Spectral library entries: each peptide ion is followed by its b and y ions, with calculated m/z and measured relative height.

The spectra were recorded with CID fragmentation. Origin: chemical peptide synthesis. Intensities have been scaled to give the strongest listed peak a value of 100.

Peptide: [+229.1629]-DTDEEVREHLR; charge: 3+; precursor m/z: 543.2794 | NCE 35
- 405.241 ... 100% "y6++"
- 469.762 ... 33% "y7++"
- 561.272 ... 100% "b3+"
- 642.321 ... 17% "y10++"
- 670.818 ... 33% "b9++"
- 690.314 ... 17% "b4+"
- 727.360 ... 33% "b10++"
- 819.357 ... 50% "b5+"

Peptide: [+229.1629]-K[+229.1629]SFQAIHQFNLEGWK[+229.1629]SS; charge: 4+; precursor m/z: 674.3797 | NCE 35
- 368.713 ... 1% "y4++"
- 424.261 ... 1% "b7+++"
- 461.745 ... 2% "y6++"
- 466.947 ... 23% "b8+++"
- 475.297 ... 3% "b4++"
- 510.816 ... 5% "b5++"
- 515.970 ... 15% "b9+++"
- 521.270 ... 2% "y11+++"
- 550.340 ... 14% "y3+"
- 553.984 ... 50% "b10+++"
- 558.965 ... 4% "y12+++"
- 567.358 ... 12% "b6++"
- 575.309 ... 2% "y8++"
- 582.644 ... 9% "y13+++"
- 587.428 ... 7% "b1+"
- 591.679 ... 43% "b11+++"
- 625.330 ... 15% "y14+++"
- 634.693 ... 100% "b12+++"
- 635.887 ... 27% "b7++"
- 648.843 ... 61% "y9++"
- 653.700 ... 46% "b13+++"
- 699.917 ... 13% "b8++"
- 703.364 ... 2% "y16+++"
- 712.872 ... 2% "y10++"
- 715.726 ... 5% "b14+++"
- 736.419 ... 10% "y4+"
- 773.451 ... 7% "b9++"
- 781.402 ... 1% "y11++"
- 793.441 ... 30% "y5+"
- 821.529 ... 3% "b3+"
- 830.472 ... 10% "b10++"
- 834.812 ... 3% "b15+++"
- 837.944 ... 2% "y12++"
- 863.823 ... 2% "b16+++"
- 873.462 ... 1% "y13++"
- 887.014 ... 7% "b11++"
- 922.483 ... 14% "y6+"
- 951.536 ... 3% "b12++"
- 980.046 ... 6% "b13++"
- 1035.567 ... 5% "y7+"
- 1133.708 ... 2% "b6+"
- 1149.610 ... 3% "y8+"
- 1296.679 ... 2% "y9+"

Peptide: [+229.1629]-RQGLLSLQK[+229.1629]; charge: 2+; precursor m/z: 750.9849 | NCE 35
- 376.276 ... 100% "y1+"
- 386.271 ... 39% "b1+"
- 399.263 ... 4% "b5++"
- 465.813 ... 17% "y6++"
- 499.321 ... 9% "b7++"
- 504.334 ... 48% "y2+"
- 514.330 ... 13% "b2+"
- 558.353 ... 22% "y8++"
- 563.351 ... 22% "b8++"
- 571.351 ... 17% "b3+"
- 617.418 ... 30% "y3+"
- 684.435 ... 22% "b4+"
- 704.450 ... 65% "y4+"
- 797.519 ... 35% "b5+"
- 817.534 ... 30% "y5+"
- 884.552 ... 17% "b6+"
- 930.619 ... 13% "y6+"
- 987.640 ... 43% "y7+"
- 997.636 ... 26% "b7+"
- 1115.699 ... 70% "y8+"
- 1125.694 ... 83% "b8+"

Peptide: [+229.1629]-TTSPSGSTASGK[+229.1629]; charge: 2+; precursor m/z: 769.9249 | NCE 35
- 331.218 ... 12% "b1+"
- 376.276 ... 8% "y1+"
- 418.737 ... 2% "y7++"
- 432.266 ... 17% "b2+"
- 433.297 ... 13% "y2+"
- 462.253 ... 1% "y8++"
- 510.780 ... 4% "y9++"
- 519.298 ... 38% "b3+"
- 520.329 ... 30% "y3+"
- 554.296 ... 2% "y10++"
- 591.366 ... 20% "y4+"
- 604.820 ... 2% "y11++"
- 616.350 ... 3% "b4+"
- 692.414 ... 19% "y5+"
- 703.382 ... 15% "b5+"
- 779.446 ... 6% "y6+"
- 836.468 ... 17% "y7+"
- 847.436 ... 10% "b7+"
- 923.500 ... 10% "y8+"
- 948.484 ... 8% "b8+"
- 1019.521 ... 16% "b9+"
- 1020.552 ... 100% "y9+"
- 1106.553 ... 10% "b10+"
- 1107.584 ... 29% "y10+"
- 1163.574 ... 5% "b11+"
- 1208.632 ... 28% "y11+"

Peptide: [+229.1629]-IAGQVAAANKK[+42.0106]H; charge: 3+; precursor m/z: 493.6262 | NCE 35
- 156.077 ... 7% "y1+"
- 227.642 ... 1% "y3++"
- 284.664 ... 5% "y4++"
- 320.182 ... 11% "y5++"
- 326.182 ... 5% "y2+"
- 343.254 ... 5% "b1+"
- 355.701 ... 25% "y6++"
- 391.219 ... 29% "y7++"
- 414.291 ... 8% "b2+"
- 440.754 ... 19% "y8++"
- 454.277 ... 12% "y3+"
- 471.313 ... 31% "b3+"
- 504.783 ... 2% "y9++"
- 568.320 ... 25% "y4+"
- 577.348 ... 30% "b10++"
- 599.371 ... 100% "b4+"
- 639.357 ... 32% "y5+"
- 662.401 ... 7% "b11++"
- 698.440 ... 33% "b5+"
- 710.394 ... 46% "y6+"
- 769.477 ... 13% "b6+"
- 781.432 ... 28% "y7+"
- 840.514 ... 7% "b7+"
- 880.500 ... 3% "y8+"
- 911.551 ... 3% "b8+"
- 1153.689 ... 2% "b10+"

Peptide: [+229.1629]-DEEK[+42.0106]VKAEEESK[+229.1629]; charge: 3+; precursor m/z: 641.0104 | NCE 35
- 345.197 ... 2% "b1+"
- 361.200 ... 2% "y4++"
- 376.276 ... 41% "y1+"
- 387.198 ... 2% "b4++"
- 425.721 ... 2% "y5++"
- 461.240 ... 3% "y6++"
- 463.308 ... 48% "y2+"
- 474.240 ... 3% "b2+"
- 500.779 ... 31% "b6++"
- 525.287 ... 3% "y7++"
- 536.298 ... 47% "b7++"
- 574.822 ... 7% "y8++"
- 592.350 ... 74% "y3+"
- 600.819 ... 100% "b8++"
- 603.282 ... 4% "b3+"
- 659.874 ... 2% "y9++"
- 665.340 ... 55% "b9++"
- 721.393 ... 85% "y4+"
- 724.396 ... 3% "y10++"
- 729.862 ... 49% "b10++"
- 773.388 ... 36% "b4+"
- 788.917 ... 2% "y11++"
- 850.436 ... 31% "y5+"
- 872.456 ... 8% "b5+"
- 921.473 ... 31% "y6+"
- 1000.551 ... 5% "b6+"
- 1049.568 ... 2% "y7+"
- 1071.588 ... 4% "b7+"
- 1200.631 ... 2% "b8+"

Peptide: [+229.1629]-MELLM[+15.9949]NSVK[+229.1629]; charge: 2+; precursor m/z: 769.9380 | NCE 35
- 361.211 ... 26% "b1+"
- 376.276 ... 70% "y1+"
- 475.344 ... 23% "y2+"
- 490.253 ... 65% "b2+"
- 525.315 ... 2% "y7++"
- 562.376 ... 33% "y3+"
- 589.836 ... 2% "y8++"
- 603.337 ... 66% "b3+"
- 676.419 ... 47% "y4+"
- 716.421 ... 100% "b4+"
- 823.455 ... 31% "y5+"
- 863.457 ... 15% "b5+"
- 936.539 ... 30% "y6+"
- 977.500 ... 15% "b6+"
- 1049.623 ... 37% "y7+"
- 1064.532 ... 12% "b7+"
- 1163.600 ... 29% "b8+"
- 1178.665 ... 19% "y8+"

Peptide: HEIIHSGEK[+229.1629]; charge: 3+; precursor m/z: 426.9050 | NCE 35
- 253.163 ... 2% "y2++"
- 267.109 ... 16% "b2+"
- 281.674 ... 2% "y3++"
- 315.672 ... 65% "b5++"
- 325.190 ... 13% "y4++"
- 359.188 ... 42% "b6++"
- 376.276 ... 33% "y1+"
- 380.193 ... 10% "b3+"
- 387.698 ... 9% "b7++"
- 393.719 ... 25% "y5++"
- 450.261 ... 7% "y6++"
- 452.220 ... 18% "b8++"
- 493.277 ... 40% "b4+"
- 505.318 ... 20% "y2+"
- 506.803 ... 31% "y7++"
- 562.340 ... 100% "y3+"
- 571.324 ... 49% "y8++"
- 630.336 ... 16% "b5+"
- 649.372 ... 59% "y4+"
- 786.431 ... 2% "y5+"

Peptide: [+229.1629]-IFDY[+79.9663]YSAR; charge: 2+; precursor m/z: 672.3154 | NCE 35
- 246.156 ... 5% "y2+"
- 333.188 ... 3% "y3+"
- 343.254 ... 25% "b1+"
- 490.323 ... 8% "b2+"
- 496.251 ... 3% "y4+"
- 605.350 ... 100% "b3+"
- 739.281 ... 78% "y5+"
- 848.379 ... 11% "b4+"
- 854.308 ... 12% "y6+"
- 1001.376 ... 53% "y7+"
- 1011.443 ... 15% "b5+"
- 1098.475 ... 6% "b6+"
- 1169.512 ... 15% "b7+"

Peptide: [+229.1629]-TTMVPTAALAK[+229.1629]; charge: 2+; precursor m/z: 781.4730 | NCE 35
- 331.218 ... 4% "b1+"
- 376.276 ... 10% "y1+"
- 432.266 ... 7% "b2+"
- 447.313 ... 10% "y2+"
- 560.397 ... 7% "y3+"
- 563.306 ... 41% "b3+"
- 631.434 ... 7% "y4+"
- 662.374 ... 71% "b4+"
- 702.471 ... 6% "y5+"
- 759.427 ... 17% "b5+"
- 803.519 ... 2% "y6+"
- 860.475 ... 3% "b6+"
- 900.572 ... 100% "y7+"
- 931.512 ... 4% "b7+"
- 999.640 ... 13% "y8+"
- 1002.549 ... 6% "b8+"
- 1115.633 ... 6% "b9+"
- 1130.681 ... 6% "y9+"
- 1186.670 ... 7% "b10+"
- 1231.728 ... 9% "y10+"

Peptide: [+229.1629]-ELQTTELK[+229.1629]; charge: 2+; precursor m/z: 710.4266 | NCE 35
- 359.213 ... 60% "b1+"
- 360.229 ... 5% "y4++"
- 376.276 ... 47% "y1+"
- 472.297 ... 44% "b2+"
- 489.360 ... 80% "y2+"
- 600.355 ... 62% "b3+"
- 618.402 ... 29% "y3+"
- 701.403 ... 100% "b4+"
- 719.450 ... 32% "y4+"
- 802.451 ... 17% "b5+"
- 820.498 ... 59% "y5+"
- 931.493 ... 90% "b6+"
- 948.556 ... 42% "y6+"
- 1044.578 ... 39% "b7+"
- 1061.640 ... 57% "y7+"